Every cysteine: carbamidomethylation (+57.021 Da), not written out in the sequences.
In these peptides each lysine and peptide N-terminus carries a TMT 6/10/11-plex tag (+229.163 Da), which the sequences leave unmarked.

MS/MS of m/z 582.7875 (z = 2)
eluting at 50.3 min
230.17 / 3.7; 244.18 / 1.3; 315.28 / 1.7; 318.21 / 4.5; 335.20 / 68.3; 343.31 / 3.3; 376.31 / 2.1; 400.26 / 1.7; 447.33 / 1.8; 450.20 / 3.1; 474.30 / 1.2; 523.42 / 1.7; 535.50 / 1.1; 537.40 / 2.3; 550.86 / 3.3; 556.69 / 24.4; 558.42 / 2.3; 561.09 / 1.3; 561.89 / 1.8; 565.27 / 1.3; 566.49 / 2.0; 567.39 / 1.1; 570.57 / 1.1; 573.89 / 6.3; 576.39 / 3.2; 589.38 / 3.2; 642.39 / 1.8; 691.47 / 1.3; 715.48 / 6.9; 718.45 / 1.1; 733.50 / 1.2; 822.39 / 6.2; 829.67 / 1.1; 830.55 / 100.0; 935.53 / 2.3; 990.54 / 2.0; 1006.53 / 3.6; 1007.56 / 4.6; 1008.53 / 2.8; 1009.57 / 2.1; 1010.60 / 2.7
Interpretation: LGWEDCR [95%]
Modifications: only the fixed ones; Formula: C47[13C]4H78N13[15N]O15S; Precursor error: +0.7 ppm; Bond coverage: 4 of 6; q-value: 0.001; Protein's organism: Homo sapiens; Precursor neutral mass: 1163.560 Da
Annotated peaks: y2 (335.20); y3 (450.20); y6 (822.39); b1 (343.31); b4 (715.48); b5 (830.55); b6 (990.54); y2-NH3 (318.21); a3 (558.42); precursor-H2O^2+ (573.89)

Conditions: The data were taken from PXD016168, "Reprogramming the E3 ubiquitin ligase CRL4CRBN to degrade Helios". Species: Homo sapiens. Conditions of this sample: run type: fraction series; strain: Jurkat; material: cells; health: T-cell acute lymphoblastic leukemia cell line; time: 4 hours; tmt channels: vehicle (DMSO) x3, ALV1 1 µM, ALV2 1 µM; fraction: 23. The digest was prepared with trypsin. Setup: Orbitrap Fusion Lumos, CID. Fragments were measured at unit resolution, so match them within 0.5 m/z.